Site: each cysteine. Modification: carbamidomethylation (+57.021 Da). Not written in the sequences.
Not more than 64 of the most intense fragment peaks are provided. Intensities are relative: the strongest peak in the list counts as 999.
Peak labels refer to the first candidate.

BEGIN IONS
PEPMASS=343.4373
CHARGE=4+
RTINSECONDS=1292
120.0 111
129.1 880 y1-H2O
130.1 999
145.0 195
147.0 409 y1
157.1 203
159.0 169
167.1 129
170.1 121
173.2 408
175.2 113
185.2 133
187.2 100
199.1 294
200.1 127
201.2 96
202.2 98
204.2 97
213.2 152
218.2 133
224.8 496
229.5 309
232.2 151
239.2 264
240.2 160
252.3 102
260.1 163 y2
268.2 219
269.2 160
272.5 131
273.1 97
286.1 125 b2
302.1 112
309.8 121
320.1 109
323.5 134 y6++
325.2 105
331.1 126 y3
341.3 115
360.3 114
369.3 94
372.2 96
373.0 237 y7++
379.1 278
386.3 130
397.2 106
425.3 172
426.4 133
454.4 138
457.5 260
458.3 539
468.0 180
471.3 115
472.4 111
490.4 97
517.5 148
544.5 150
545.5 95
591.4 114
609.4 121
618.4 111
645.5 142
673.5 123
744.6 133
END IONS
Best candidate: EREPDVKDAALK [very strong]
Modified residues: none; Elemental formula: C58H99N17O21; Theoretical neutral mass: 1369.7201 Da; Precursor error: -0.0 ppm; Bonds covered: 6 of 11; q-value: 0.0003; Neutral mass: 1369.720 Da; Order taken from the database: E1-R2, E3-D5, K7-A9

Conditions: In terms of species, the sample is from Methylorubrum extorquens PA1. The sample: strain: PA1; material: bacterial cells. Digestion protease: trypsin. The instrument was Orbitrap Fusion, and the fragmentation method was HCD. The fragment scans are low resolution (about ±0.5 m/z).